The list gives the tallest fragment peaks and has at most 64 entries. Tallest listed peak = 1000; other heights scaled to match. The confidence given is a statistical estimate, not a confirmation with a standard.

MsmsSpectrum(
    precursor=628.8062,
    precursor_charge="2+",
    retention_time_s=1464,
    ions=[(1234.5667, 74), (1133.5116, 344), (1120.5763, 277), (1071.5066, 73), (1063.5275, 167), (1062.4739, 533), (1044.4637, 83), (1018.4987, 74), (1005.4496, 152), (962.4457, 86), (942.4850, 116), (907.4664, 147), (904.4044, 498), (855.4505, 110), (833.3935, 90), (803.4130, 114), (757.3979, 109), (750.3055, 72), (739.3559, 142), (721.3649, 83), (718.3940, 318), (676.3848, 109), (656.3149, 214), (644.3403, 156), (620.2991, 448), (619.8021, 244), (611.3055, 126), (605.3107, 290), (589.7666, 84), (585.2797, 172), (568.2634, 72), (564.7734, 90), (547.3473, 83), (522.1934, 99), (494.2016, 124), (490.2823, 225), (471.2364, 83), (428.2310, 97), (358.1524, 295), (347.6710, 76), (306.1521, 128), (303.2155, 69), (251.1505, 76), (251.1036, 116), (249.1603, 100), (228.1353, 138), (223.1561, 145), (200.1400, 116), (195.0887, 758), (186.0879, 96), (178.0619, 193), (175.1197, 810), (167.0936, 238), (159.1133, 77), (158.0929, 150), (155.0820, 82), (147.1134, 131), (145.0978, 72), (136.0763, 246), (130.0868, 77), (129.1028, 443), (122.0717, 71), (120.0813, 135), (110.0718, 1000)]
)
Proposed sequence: QGESHLDAMLR
Reliability: 0.99
Monoisotopic mass: 1255.5979 Da
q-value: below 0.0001
Precursor neutral mass: 1255.598 Da
Residues the ladder does not order: A8-L10
Identified fragments:
110.0718: H immonium
158.0929: a2
175.1197: y1
186.0879: b2
428.2310: y7^2
490.2823: y4
522.1934: b5-17
564.7734: y10^2
605.3107: y5
619.8021: prec-18^2
620.2991: prec-17^2
718.3940: y6
750.3055: b7-17
855.4505: y7
942.4850: y8

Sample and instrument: The proteins had been digested by trypsin. Fragmentation = HCD.